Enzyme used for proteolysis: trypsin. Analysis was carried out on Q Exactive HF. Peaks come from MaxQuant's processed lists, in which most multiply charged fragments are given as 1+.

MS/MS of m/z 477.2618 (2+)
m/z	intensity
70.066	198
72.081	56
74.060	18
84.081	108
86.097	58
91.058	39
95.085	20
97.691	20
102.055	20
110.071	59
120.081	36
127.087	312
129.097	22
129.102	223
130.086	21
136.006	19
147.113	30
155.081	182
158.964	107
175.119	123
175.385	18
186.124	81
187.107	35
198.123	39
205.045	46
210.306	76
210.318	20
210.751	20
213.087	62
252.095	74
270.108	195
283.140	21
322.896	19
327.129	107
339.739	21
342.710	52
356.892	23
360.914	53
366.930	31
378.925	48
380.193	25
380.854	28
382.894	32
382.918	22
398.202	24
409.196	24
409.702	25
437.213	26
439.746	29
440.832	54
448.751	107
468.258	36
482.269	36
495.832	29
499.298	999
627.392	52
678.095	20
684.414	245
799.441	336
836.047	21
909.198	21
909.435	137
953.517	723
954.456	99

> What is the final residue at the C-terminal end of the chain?
Arginine, written R.

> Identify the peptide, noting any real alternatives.
GPDGKPQVR
Confidence in the match: 0.99
Lower-ranked matches: none in contention

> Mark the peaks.
70.066 (Imm-P), 72.081 (Imm-V), 84.081 (Imm-K-NH3), 127.087 (a2), 155.081 (b2), 175.119 (y1), 186.124 (internal-GK), 213.087 (internal-PD), 252.095 (b3-H2O), 270.108 (b3), 327.129 (b4), 342.710 (y6²⁺), 398.202 (internal-PDGK), 437.213 (b5-H2O), 439.746 (y8-H2O²⁺), 448.751 (y8²⁺), 468.258 (precursor-H2O²⁺), 482.269 (y4-NH3), 499.298 (y4), 627.392 (y5), 684.414 (y6), 799.441 (y7), 953.517 (precursor)

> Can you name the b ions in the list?
b2, b3 and b4.